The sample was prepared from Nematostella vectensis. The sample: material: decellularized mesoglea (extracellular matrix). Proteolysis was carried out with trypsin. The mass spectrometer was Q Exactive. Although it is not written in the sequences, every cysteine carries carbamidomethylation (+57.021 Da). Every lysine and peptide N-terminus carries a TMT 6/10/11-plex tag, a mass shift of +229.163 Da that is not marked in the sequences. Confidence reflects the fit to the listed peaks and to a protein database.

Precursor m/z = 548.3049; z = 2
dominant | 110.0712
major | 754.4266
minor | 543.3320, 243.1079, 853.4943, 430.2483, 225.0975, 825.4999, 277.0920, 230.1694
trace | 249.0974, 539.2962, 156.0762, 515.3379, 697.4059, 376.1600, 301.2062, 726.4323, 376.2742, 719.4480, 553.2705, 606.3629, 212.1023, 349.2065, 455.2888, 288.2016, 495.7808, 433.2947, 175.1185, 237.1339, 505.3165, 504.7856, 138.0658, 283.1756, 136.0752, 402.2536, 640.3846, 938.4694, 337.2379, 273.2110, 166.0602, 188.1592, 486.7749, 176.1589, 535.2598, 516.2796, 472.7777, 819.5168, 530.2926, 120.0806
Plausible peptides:
1. AELPGGVHS (very strong)
Modified residues: only the fixed ones; Formula: C45[13C]4H79N12[15N]O15; Theoretical neutral mass: 1094.5923 Da; Mass error: +2.7 ppm; Cleavages seen: 8 of 8; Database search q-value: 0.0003; From protein: alpha-1,2-Mannosidase (NEMVEDRAFT_v1g112545, A7SBV5); Protein's organism: Nematostella vectensis; Residues whose order the peaks leave open: none
Interpreted peaks: 243.1079 y2, 553.2705 y6, 301.2062 b1, 430.2483 b2, 543.3320 b3, 640.3846 b4, 697.4059 b5, 754.4266 b6, 853.4943 b7, 495.7808 b8^2+, 225.0975 y2-18, 535.2598 y6-18, 486.7749 b8-18^2+, 273.2110 a1, 402.2536 a2, 515.3379 a3, 726.4323 a6, 825.4999 a7, 539.2962 precursor-18^2+, 212.1023 PGG internal, 237.1339 VH internal, 110.0712 imm H, 230.1694 intact tag